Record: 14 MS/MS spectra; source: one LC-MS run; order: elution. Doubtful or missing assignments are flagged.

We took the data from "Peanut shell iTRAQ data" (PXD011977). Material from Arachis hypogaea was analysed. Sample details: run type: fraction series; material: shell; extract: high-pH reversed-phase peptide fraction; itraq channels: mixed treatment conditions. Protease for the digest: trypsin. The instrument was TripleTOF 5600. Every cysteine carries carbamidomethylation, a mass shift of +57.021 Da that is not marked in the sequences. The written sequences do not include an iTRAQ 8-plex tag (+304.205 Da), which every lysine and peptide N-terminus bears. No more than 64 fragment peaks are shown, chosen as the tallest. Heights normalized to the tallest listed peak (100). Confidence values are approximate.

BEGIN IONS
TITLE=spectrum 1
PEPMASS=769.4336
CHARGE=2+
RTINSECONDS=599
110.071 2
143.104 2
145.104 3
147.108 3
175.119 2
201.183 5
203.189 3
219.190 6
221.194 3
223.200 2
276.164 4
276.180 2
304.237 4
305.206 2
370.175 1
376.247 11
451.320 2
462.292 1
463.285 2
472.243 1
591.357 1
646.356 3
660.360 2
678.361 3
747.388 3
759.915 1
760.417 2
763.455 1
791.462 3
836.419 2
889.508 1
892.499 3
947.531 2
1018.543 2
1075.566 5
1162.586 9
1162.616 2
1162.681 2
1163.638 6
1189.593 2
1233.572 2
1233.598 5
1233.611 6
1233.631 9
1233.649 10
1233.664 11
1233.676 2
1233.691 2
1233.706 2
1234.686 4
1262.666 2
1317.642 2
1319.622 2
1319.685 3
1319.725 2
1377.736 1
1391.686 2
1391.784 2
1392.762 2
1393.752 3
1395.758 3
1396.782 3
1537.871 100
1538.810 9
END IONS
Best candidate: ASGASITIQETR
Chance of being right: 0.99
Also possible: none close
Peak identities:
| m/z | ion |
|---|---|
| 175.119 | y1 |
| 276.164 | y2 |
| 376.247 | b1 |
| 463.285 | b2 |
| 646.356 | y5 |
| 660.360 | b5-H2O |
| 678.361 | b5 |
| 747.388 | y6 |
| 760.417 | prec-H2O^2 |
| 763.455 | a6 |
| 791.462 | b6 |
| 892.499 | b7 |
| 947.531 | y8 |
| 1018.543 | y9 |
| 1075.566 | y10 |
| 1162.616 | y11 |
| 1234.686 | a10 |
| 1262.666 | b10 |

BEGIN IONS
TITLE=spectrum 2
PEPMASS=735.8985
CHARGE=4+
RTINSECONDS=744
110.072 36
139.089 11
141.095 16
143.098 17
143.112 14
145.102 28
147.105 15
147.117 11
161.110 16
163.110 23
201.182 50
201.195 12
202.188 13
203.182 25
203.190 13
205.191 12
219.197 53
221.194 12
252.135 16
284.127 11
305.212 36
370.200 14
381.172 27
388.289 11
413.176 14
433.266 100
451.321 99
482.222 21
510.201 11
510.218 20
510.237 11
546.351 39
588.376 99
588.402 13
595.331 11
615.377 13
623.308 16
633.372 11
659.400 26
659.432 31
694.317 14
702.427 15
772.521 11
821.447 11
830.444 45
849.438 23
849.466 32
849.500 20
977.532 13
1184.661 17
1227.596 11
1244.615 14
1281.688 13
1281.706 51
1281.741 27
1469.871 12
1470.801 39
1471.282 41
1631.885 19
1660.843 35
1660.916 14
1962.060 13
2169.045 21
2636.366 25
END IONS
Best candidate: QISSEMSCKPPGEEIAHK
Chance of being right: 0.65
Also possible: QISSEM[Oxidation]ACKPPGEEIAHK - 0.25
Peak identities, assuming the first:
| m/z | ion |
|---|---|
| 110.072 | imm(H) |
| 252.135 | internal PPG |
| 305.212 | intact tag |
| 433.266 | b1 |
| 451.321 | y1 |
| 510.218 | internal PPGEE |
| 546.351 | b2 |
| 588.376 | y2 |
| 615.377 | b3-H2O |
| 821.447 | b9-H2O^2 |
| 830.444 | b9^2 |
| 849.466 | b5 |
| 1184.661 | y8 |
| 1281.706 | y9 |
| 2169.045 | b14 |

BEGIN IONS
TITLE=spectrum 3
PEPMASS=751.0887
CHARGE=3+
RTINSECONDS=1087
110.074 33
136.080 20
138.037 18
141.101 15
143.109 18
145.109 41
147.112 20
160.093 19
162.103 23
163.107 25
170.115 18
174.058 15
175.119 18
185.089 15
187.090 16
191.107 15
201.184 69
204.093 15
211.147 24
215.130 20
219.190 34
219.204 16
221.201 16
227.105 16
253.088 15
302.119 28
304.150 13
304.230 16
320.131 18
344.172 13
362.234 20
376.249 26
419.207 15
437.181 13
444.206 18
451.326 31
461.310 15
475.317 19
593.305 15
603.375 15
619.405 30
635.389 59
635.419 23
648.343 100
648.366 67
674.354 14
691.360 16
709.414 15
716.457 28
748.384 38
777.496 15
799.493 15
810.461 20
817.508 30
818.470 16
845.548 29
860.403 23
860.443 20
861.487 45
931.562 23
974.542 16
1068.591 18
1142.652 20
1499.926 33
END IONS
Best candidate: GNSQGLLESSEPLPSK
Chance of being right: 0.90
Also possible: none close
Peak identities:
| m/z | ion |
|---|---|
| 362.234 | b1 |
| 451.326 | y1 |
| 674.354 | b4-NH3 |
| 691.360 | b4 |
| 748.384 | b5 |
| 845.548 | y5 |
| 861.487 | b6 |
| 974.542 | b7 |

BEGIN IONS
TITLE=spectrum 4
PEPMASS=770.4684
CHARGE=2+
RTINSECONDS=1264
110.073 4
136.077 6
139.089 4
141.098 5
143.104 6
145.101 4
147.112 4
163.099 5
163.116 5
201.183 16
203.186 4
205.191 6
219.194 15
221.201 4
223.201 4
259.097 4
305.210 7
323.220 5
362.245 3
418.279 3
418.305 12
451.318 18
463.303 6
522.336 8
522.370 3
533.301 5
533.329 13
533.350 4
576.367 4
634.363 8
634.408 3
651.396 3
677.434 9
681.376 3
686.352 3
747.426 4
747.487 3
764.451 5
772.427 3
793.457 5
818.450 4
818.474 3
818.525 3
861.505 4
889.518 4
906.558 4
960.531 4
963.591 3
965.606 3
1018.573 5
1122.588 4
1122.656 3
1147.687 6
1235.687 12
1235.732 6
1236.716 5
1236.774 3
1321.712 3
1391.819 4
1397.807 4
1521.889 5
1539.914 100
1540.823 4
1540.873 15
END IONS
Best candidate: LDTLAAEAK
Chance of being right: 0.90
Also possible: none close
Peak identities:
| m/z | ion |
|---|---|
| 305.210 | intact tag |
| 451.318 | y1 |
| 533.329 | b2 |
| 634.363 | b3 |
| 651.396 | y3 |
| 793.457 | y5 |
| 889.518 | b6 |
| 906.558 | y6 |
| 1018.573 | b7 |
| 1539.914 | prec |

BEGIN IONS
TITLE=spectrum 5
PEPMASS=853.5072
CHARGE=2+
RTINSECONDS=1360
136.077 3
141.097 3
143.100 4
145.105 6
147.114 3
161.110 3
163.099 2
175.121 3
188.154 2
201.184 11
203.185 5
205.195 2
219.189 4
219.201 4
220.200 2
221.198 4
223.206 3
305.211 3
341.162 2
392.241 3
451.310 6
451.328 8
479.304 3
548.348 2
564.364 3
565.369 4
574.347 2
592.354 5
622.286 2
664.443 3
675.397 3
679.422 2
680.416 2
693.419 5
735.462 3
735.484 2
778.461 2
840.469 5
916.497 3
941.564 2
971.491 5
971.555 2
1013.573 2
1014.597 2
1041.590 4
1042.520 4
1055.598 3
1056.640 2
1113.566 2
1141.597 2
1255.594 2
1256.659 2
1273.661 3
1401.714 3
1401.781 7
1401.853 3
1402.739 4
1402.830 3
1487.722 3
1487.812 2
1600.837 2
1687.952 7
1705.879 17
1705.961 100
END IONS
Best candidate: SSLTFMAVNK
Chance of being right: 0.90
Also possible: none close
Peak identities:
| m/z | ion |
|---|---|
| 305.211 | intact tag |
| 392.241 | b1 |
| 451.310 | y1 |
| 564.364 | a3 |
| 565.369 | y2 |
| 574.347 | b3-H2O |
| 592.354 | b3 |
| 675.397 | b4-H2O |
| 693.419 | b4 |
| 735.462 | y4 |
| 840.469 | b5 |
| 971.491 | b6 |
| 1013.573 | y6 |
| 1141.597 | b8 |
| 1705.961 | prec |

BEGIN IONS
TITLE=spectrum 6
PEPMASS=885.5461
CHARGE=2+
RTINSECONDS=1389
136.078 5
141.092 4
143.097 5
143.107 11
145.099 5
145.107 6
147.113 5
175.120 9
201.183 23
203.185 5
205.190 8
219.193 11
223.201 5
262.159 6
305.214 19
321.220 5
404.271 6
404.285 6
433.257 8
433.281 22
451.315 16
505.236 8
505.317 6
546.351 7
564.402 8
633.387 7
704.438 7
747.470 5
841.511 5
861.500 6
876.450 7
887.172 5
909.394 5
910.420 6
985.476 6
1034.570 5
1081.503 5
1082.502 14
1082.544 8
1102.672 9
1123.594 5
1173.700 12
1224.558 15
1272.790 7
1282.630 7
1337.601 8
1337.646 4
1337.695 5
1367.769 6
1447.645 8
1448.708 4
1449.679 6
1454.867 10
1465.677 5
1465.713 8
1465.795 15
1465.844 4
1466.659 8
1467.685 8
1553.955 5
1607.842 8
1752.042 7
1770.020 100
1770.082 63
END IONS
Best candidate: VTIESAEATLK
Chance of being right: 0.90
Also possible: none close
Peak identities:
| m/z | ion |
|---|---|
| 305.214 | intact tag |
| 404.285 | b1 |
| 451.315 | y1 |
| 564.402 | y2 |
| 747.470 | b4 |
| 1034.570 | b7 |

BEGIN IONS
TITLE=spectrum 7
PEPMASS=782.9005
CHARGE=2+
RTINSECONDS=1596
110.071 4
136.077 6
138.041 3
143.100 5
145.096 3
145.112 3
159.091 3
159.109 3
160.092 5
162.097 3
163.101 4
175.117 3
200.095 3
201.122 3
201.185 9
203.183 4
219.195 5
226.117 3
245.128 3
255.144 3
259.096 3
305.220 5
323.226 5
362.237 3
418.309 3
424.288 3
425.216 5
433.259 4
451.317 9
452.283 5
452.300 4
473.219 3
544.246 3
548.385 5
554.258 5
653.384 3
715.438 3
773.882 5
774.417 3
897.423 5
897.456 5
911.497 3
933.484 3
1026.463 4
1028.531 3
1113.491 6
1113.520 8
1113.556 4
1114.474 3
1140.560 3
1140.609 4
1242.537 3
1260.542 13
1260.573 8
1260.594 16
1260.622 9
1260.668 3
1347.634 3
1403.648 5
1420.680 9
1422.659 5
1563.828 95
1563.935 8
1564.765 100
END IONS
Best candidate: FSETLEEYSR
Chance of being right: 0.90
Also possible: none close
Peak identities:
| m/z | ion |
|---|---|
| 136.077 | imm(Y) |
| 175.117 | y1 |
| 245.128 | y2-NH3 |
| 424.288 | a1 |
| 425.216 | y3 |
| 452.283 | b1 |
| 554.258 | y4 |
| 773.882 | prec-H2O^2 |
| 897.423 | y7 |
| 1026.463 | y8 |
| 1113.520 | y9 |
| 1140.560 | b7 |
| 1564.765 | prec |

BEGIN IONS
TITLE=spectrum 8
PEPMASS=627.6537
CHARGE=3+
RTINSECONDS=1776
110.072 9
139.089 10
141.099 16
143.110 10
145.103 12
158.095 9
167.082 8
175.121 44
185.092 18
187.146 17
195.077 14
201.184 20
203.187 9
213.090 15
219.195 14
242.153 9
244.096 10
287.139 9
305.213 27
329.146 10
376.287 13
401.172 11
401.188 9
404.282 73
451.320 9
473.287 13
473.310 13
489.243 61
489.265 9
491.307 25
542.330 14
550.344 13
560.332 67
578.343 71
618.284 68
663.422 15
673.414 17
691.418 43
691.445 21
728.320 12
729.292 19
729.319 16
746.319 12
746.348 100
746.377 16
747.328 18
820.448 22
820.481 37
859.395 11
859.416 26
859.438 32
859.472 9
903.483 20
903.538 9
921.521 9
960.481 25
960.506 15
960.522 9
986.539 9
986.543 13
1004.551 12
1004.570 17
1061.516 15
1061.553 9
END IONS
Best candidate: VSSLETTLQEANER
Chance of being right: 0.99
Also possible: none close
Peak identities:
| m/z | ion |
|---|---|
| 158.095 | y1-NH3 |
| 175.121 | y1 |
| 244.096 | internal NE |
| 287.139 | y2-NH3 |
| 305.213 | intact tag |
| 329.146 | internal QEA |
| 376.287 | a1 |
| 401.172 | y3-NH3 |
| 404.282 | b1 |
| 473.310 | b2-H2O |
| 489.243 | y4 |
| 491.307 | b2 |
| 550.344 | a3 |
| 560.332 | b3-H2O |
| 578.343 | b3 |
| 618.284 | y5 |
| 673.414 | b4-H2O |
| 691.418 | b4 |
| 728.320 | y6-H2O |
| 729.319 | y6-NH3 |
| 746.348 | y6 |
| 820.481 | b5 |
| 859.416 | y7 |
| 921.521 | b6 |
| 960.481 | y8 |
| 1004.551 | b7-H2O |
| 1061.516 | y9 |

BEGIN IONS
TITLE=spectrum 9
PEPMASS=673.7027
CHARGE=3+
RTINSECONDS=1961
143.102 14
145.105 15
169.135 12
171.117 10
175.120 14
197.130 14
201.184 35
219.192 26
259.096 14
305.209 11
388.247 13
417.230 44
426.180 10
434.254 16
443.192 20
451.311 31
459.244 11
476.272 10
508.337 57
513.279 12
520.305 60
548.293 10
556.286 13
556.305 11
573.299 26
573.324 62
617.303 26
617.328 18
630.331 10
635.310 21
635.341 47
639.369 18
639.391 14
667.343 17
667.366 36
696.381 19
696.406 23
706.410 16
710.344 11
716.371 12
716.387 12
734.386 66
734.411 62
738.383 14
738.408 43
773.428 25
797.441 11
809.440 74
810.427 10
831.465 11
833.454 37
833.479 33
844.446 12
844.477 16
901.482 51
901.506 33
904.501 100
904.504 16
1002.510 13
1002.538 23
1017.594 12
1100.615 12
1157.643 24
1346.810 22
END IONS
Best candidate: EGGSVVALTGAVTPPGFR
Chance of being right: 0.99
Also possible: none close
Peak identities:
| m/z | ion |
|---|---|
| 175.120 | y1 |
| 434.254 | b1 |
| 459.244 | y4-NH3 |
| 520.305 | a3 |
| 548.293 | b3 |
| 556.286 | y5-NH3 |
| 573.324 | y5 |
| 617.328 | b4-H2O |
| 635.341 | b4 |
| 706.410 | a5 |
| 716.387 | b5-H2O |
| 734.386 | b5 |
| 773.428 | y7 |
| 833.479 | b6 |
| 844.477 | y8 |
| 901.482 | y9 |
| 904.504 | b7 |
| 1002.538 | y10 |
| 1017.594 | b8 |
| 1100.615 | b9-H2O |
| 1157.643 | b10-H2O |

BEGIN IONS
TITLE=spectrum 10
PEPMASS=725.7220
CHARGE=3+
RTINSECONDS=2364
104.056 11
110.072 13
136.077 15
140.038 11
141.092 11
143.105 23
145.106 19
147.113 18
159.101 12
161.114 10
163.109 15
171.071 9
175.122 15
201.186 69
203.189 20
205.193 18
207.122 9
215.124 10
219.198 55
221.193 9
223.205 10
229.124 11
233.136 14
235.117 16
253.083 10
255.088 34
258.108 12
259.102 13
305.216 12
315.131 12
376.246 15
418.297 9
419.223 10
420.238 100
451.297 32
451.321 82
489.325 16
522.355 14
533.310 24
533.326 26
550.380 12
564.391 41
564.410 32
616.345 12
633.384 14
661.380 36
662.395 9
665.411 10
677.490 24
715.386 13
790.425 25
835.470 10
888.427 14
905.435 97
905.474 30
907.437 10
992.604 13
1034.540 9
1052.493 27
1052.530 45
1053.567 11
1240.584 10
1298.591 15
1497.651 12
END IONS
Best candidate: DLQEDFMGGAEIIK picked at isotope +1
Chance of being right: 0.90
Also possible: none close
Peak identities:
| m/z | ion |
|---|---|
| 258.108 | internal GAE |
| 315.131 | internal GGAE |
| 420.238 | b1 |
| 451.321 | y1 |
| 533.326 | b2 |
| 564.410 | y2 |
| 633.384 | a3 |
| 661.380 | b3 |
| 677.490 | y3 |
| 790.425 | b4 |
| 888.427 | b5-NH3 |
| 905.435 | b5 |
| 1052.530 | b6 |
| 1240.584 | b8 |

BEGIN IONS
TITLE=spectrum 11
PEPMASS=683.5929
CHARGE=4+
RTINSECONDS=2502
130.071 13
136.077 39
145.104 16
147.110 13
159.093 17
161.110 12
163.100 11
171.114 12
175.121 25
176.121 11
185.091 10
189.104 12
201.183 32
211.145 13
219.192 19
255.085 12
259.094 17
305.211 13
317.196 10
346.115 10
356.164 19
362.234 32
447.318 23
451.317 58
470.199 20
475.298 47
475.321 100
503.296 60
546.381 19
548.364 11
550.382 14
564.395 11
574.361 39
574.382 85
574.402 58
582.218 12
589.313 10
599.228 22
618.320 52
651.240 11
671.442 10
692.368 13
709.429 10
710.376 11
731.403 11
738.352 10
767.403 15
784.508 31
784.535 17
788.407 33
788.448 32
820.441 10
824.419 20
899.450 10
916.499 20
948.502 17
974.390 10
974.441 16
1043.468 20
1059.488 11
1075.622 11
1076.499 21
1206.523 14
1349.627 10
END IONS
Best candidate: GLVPLPGSNNESWCQGLDGLASR
Chance of being right: 0.99
Also possible: none close
Peak identities:
| m/z | ion |
|---|---|
| 159.093 | imm(W) |
| 175.121 | y1 |
| 362.234 | b1 |
| 447.318 | a2 |
| 470.199 | internal PGSNN |
| 475.321 | b2 |
| 503.296 | y5 |
| 574.382 | b3 |
| 618.320 | y6 |
| 671.442 | b4 |
| 731.403 | y7 |
| 784.535 | b5 |
| 899.450 | y9-NH3 |
| 916.499 | y9 |
| 974.441 | y18^2 |
| 1059.488 | y10-NH3 |
| 1076.499 | y10 |
| 1349.627 | y12 |

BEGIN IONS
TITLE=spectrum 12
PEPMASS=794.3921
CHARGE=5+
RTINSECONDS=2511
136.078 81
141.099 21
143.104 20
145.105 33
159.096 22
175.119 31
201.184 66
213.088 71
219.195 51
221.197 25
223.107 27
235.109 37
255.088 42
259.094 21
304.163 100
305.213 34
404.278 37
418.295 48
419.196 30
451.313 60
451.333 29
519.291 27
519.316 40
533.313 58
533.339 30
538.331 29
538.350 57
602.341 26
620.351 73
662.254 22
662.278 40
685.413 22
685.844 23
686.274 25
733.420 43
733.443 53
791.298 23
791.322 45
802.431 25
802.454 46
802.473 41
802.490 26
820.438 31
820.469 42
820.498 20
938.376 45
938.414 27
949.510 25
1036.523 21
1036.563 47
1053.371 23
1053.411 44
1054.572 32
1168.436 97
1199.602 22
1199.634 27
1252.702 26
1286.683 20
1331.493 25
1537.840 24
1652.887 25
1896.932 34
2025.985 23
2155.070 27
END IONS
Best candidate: VDWDKWVDEDEEEGAGEPDLGGMDFSK
Chance of being right: 0.90
Also possible: none close
Peak identities:
| m/z | ion |
|---|---|
| 404.278 | b1 |
| 451.313 | y1 |
| 519.316 | b2 |
| 538.350 | y2 |
| 685.413 | y3 |
| 685.844 | y10^2 |
| 1252.702 | b5 |
| 1537.840 | b7 |
| 1652.887 | b8 |
| 1896.932 | b10 |
| 2025.985 | b11 |
| 2155.070 | b12 |

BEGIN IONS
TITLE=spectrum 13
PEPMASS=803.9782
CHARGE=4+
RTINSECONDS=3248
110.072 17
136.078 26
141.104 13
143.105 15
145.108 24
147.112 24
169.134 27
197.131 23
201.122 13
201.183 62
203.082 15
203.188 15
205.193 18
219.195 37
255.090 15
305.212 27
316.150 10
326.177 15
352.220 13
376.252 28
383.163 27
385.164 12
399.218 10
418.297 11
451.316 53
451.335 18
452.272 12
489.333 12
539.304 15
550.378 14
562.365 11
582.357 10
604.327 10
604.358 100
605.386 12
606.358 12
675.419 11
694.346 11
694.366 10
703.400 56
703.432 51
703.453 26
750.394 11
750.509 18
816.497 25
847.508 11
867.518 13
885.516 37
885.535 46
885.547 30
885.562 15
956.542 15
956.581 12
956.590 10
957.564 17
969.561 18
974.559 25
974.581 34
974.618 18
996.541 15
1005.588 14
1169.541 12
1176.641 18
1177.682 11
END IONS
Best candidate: ALDVLSAMAVPVELSDKDSLVK
Chance of being right: 0.90
Also possible: none close
Peak identities:
| m/z | ion |
|---|---|
| 305.212 | intact tag |
| 316.150 | internal LSD |
| 376.252 | b1 |
| 451.316 | y1 |
| 489.333 | b2 |
| 550.378 | y2 |
| 604.358 | b3 |
| 703.432 | b4 |
| 750.394 | internal SDKD |
| 750.509 | y4 |
| 847.508 | y5-H2O |
| 885.535 | b6-H2O |
| 956.581 | b7-H2O |
| 969.561 | y12^2 |
| 974.581 | b7 |
| 1176.641 | b9 |

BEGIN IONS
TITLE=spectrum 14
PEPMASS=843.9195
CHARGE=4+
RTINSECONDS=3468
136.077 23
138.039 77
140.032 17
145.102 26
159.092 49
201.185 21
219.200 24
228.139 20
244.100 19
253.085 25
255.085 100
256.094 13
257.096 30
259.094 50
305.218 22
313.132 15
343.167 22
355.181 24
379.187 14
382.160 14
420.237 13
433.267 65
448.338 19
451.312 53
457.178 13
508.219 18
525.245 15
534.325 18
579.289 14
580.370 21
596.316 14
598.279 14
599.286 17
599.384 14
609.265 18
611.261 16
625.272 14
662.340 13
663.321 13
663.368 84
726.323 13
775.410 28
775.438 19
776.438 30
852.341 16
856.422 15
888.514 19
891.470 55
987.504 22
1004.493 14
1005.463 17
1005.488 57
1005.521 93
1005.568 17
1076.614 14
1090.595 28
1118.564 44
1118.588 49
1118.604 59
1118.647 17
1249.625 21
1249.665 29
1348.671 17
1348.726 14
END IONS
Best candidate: QTEIDNLMVQQLDGTVNEWGWCK
Chance of being right: 0.90
Also possible: none close
Peak identities:
| m/z | ion |
|---|---|
| 159.092 | imm(W) |
| 433.267 | b1 |
| 451.312 | y1 |
| 534.325 | b2 |
| 663.368 | b3 |
| 776.438 | b4 |
| 891.470 | b5 |
| 987.504 | b6-H2O |
| 1004.493 | y14-NH3^2 |
| 1005.521 | b6 |
| 1118.604 | b7 |
| 1249.625 | b8 |
| 1348.726 | b9 |